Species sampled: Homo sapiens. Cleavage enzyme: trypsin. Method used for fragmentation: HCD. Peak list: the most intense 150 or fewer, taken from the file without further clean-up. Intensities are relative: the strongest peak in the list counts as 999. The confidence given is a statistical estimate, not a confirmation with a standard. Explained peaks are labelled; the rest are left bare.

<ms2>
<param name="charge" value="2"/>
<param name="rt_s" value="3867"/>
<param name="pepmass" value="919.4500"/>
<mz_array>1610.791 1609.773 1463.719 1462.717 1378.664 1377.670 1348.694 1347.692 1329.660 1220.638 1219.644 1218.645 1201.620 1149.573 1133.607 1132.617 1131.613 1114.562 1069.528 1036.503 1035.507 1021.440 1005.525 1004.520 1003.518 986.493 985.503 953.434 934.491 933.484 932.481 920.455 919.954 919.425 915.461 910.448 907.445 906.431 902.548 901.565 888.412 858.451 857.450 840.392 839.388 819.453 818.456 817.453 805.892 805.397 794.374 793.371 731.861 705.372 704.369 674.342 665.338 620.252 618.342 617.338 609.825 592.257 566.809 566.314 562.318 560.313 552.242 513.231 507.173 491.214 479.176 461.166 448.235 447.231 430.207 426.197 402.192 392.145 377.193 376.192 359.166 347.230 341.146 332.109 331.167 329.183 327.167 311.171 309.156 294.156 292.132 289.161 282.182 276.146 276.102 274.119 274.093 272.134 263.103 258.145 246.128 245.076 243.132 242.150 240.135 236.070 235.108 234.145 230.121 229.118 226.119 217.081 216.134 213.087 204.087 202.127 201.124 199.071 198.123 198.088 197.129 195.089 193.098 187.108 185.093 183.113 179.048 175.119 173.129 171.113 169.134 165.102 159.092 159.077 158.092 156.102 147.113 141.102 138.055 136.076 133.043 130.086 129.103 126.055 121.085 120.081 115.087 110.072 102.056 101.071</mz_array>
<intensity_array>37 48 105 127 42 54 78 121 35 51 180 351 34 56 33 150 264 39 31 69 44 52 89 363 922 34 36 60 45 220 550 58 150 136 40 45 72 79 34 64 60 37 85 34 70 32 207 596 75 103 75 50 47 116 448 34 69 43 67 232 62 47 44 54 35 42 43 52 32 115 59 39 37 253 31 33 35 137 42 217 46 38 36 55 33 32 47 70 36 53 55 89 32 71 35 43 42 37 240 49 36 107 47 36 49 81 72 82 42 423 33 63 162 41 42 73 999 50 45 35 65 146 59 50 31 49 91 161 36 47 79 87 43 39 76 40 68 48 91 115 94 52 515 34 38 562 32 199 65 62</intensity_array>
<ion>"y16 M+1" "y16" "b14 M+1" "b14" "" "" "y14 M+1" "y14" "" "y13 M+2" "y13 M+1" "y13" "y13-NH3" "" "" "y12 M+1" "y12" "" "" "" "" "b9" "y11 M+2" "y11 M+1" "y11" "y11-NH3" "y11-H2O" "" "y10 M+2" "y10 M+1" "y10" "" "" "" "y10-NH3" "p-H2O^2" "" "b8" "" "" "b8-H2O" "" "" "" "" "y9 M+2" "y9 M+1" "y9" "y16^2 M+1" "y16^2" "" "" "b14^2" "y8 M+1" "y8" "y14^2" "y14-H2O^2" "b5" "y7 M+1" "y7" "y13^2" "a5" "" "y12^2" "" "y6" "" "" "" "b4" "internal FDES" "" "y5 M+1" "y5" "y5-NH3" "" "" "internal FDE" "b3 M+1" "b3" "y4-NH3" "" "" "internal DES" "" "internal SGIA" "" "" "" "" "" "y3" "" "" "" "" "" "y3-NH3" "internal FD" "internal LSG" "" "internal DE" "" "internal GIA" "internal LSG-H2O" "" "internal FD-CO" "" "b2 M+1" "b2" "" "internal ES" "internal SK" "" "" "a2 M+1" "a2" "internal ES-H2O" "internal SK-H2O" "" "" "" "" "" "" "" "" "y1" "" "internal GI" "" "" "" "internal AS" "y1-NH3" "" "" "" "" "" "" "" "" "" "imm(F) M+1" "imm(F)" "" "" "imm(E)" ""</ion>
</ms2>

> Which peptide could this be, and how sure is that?
1) DIFDESKADLSGIASGGR 0.99

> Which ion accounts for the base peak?
Peak m/z 201.124 -> a2: the first 2 residues (DI), charge 1+, minus CO.

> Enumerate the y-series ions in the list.
y1, y3, y5, y6, y7, y8, y9, y10, y11, y12, y13, y14 and y16.

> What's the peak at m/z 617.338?
Assignment for m/z 617.338: y7, i.e. the last 7 residues (GIASGGR), charge 1+.